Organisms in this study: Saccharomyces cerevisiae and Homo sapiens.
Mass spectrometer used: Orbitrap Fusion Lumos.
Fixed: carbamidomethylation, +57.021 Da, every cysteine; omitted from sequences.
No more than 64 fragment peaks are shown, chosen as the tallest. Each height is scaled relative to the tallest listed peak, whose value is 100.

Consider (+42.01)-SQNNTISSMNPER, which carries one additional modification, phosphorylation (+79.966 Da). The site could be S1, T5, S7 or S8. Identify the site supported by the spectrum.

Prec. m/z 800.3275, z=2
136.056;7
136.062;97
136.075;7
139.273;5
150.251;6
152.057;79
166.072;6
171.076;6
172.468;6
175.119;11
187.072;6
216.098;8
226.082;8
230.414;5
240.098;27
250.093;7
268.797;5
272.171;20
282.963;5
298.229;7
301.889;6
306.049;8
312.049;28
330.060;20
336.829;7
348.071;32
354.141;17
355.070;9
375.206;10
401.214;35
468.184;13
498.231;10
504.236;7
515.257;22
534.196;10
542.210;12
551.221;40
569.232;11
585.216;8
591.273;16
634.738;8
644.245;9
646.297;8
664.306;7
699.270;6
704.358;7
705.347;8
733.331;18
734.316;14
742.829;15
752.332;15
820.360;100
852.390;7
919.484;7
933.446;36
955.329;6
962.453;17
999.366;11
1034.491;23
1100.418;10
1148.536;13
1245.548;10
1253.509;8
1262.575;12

What is seen for y9 at 1034.491, y10 at 1148.536 and y11 at 1262.575 fits S1 and does not fit T5. The ions y7 at 820.360, y8 at 933.446 and y9 at 1034.491 fit S1 and not S7. There is a fit between y7 at 820.360, y8 at 933.446 and y9 at 1034.491 and S1, and none between y7 at 820.360, y8 at 933.446 and y9 at 1034.491 and S8. S1 is the site: (+42.01)-S(+79.97)QNNTISSMNPER.

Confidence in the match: high
Fragment ions:
m/z 175.119: y1 +R
m/z 401.214: y3 +PE
m/z 515.257: y4 +N
m/z 646.297: y5 +M
m/z 733.331: y6 +S
m/z 820.360: y7 +S
m/z 933.446: y8 +I
m/z 1034.491: y9 +T
m/z 1148.536: y10 +N
m/z 1262.575: y11 +N
m/z 498.231: y4-NH3
m/z 1245.548: y11-NH3
m/z 240.098: b2-H3PO4
m/z 354.141: b3-H3PO4
m/z 468.184: b4-H3PO4
m/z 569.232: b5-H3PO4